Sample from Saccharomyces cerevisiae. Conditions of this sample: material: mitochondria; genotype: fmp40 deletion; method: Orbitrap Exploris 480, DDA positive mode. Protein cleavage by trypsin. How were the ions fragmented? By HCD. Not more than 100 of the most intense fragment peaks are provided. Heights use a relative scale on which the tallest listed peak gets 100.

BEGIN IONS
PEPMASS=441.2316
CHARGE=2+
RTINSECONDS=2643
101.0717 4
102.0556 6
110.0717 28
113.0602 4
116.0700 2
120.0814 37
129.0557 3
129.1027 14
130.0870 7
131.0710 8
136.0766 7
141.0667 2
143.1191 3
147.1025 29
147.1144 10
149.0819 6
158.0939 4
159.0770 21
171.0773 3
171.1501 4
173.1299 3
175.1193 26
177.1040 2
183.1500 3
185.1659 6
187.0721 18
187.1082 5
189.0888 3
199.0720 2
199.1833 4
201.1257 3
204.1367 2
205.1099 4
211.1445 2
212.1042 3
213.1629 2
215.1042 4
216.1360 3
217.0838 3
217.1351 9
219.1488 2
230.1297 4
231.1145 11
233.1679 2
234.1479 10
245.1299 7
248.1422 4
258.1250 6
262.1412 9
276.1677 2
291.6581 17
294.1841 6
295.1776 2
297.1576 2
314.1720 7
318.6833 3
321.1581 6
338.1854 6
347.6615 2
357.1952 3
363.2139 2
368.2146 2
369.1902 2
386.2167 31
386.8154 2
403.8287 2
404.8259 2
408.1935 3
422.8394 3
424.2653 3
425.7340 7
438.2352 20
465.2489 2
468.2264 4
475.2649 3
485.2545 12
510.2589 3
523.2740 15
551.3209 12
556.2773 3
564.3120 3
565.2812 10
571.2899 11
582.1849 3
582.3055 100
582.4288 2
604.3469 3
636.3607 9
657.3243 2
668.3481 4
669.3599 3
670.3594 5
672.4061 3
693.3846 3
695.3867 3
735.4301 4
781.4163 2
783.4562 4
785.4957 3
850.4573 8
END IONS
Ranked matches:
* DAIPFYR, very strong, 98%
PTMs: none
Chemical formula: C42H60N10O11
Monoisotopic mass: 880.4443 Da
Matched intensity: 37%
Bonds covered: 5 of 6
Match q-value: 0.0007
Precursor neutral mass: 880.449 Da
Stretches of unproven order: D1-A2
Fragment matches:
F immonium	120.0814
Y immonium	136.0766
y1-17	158.0939
a2	159.0770
y1	175.1193
b2	187.0721
y4^2	291.6581
y2-17	321.1581
y2	338.1854
internal-PFY	408.1935
y3-17	468.2264
y3	485.2545
y4-17	565.2812
y4	582.3055
y5	695.3867